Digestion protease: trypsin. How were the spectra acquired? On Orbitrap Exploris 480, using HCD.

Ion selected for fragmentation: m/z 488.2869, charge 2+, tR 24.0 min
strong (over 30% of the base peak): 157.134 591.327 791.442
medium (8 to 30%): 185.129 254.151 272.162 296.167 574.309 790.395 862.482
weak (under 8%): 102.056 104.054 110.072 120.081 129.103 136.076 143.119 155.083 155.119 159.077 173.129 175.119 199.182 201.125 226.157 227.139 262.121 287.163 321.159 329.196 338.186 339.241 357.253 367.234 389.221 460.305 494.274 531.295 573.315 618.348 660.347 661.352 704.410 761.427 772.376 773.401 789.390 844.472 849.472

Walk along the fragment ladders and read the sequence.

For the precursor at m/z 488.2869 in charge state 2+, the neutral mass is 974.559 Da.

y ladder as read from the C-terminus, with water plus a proton (19.018) as the base:
y1 175.119: +156.101 = R
y2 338.186: +163.067 = Y
y(n) 494.274: +156.088 = a gap that could be R, or G + V
y(n) 591.327: +97.053 = P
y(n) 704.410: +113.083 = L/I
y(n) 791.442: +87.032 = S
y(n) 862.482: +71.040 = A
From the final y ion to the full peptide (MH+): 113.08 = L/I

b ions read from the N-terminal end; the starting point is a proton (1.007):
b2 185.129: +184.122 = a gap that could be A + L/I
b3 272.162: +87.033 = S

From these steps alone: LASLP[156.088]YR. L stands for leucine or isoleucine, which have the same mass.

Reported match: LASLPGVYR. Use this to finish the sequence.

156.088: GV, 156.090 by calculation
The whole peptide comes to 974.555 Da, against 974.559 measured.

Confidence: almost certain
Fragment ions: 136.076 (Imm-Y); 155.083 (PG internal); 157.134 (a2); 159.077 (AS internal); 173.129 (SL-CO internal); 175.119 (y1); 185.129 (b2); 201.125 (SL internal); 254.151 (b3-H2O); 272.162 (b3); 296.167 (y5²⁺); 321.159 (y2-NH3); 338.186 (y2); 367.234 (b4-H2O); 494.274 (y4); 591.327 (y5); 704.410 (y6); 791.442 (y7); 844.472 (y8-H2O); 862.482 (y8)